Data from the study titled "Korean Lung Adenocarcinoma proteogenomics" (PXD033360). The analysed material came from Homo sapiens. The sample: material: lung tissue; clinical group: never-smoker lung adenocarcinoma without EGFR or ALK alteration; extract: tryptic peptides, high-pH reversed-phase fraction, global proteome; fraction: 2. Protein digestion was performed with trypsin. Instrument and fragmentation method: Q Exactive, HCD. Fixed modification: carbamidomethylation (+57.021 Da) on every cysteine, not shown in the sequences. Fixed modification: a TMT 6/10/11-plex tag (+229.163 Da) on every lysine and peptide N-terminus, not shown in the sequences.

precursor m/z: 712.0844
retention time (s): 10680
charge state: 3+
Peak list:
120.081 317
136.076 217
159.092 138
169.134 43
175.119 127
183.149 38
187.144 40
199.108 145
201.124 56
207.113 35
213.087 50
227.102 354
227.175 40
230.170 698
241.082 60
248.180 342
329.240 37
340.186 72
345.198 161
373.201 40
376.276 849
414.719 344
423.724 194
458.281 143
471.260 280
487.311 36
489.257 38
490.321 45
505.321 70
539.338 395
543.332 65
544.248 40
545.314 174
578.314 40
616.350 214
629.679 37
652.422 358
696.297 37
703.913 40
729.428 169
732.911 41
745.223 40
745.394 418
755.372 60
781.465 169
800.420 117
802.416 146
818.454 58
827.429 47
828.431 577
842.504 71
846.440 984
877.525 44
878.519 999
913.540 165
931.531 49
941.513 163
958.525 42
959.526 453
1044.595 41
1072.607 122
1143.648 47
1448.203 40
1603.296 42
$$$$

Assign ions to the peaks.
[(376.276, "y1 +K"), (539.338, "y2 +Y"), (652.422, "y3 +L"), (781.465, "y4 +E"), (878.519, "y5 +P"), (345.198, "b1 +D"), (458.281, "b2 +I"), (545.314, "b3 +S"), (616.350, "b4 +A"), (745.394, "b5 +E"), (846.440, "b6 +T"), (959.526, "b7 +L"), (1072.607, "b8 +L"), (1143.648, "b9 +A"), (828.431, "b6-H2O"), (941.513, "b7-H2O"), (931.531, "a7"), (199.108, "int PE-CO"), (201.124, "int IS"), (227.102, "int PE"), (227.175, "int LL"), (340.186, "int LPE"), (136.076, "Imm-Y"), (230.170, "intact tag")]

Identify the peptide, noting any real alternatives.
DISAETLLALPELYK [near certain, 99%]

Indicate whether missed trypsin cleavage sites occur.
The peptide contains none.

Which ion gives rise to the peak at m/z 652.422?
m/z 652.422 is due to y3, that is, the last 3 residues (LYK), charge 1+.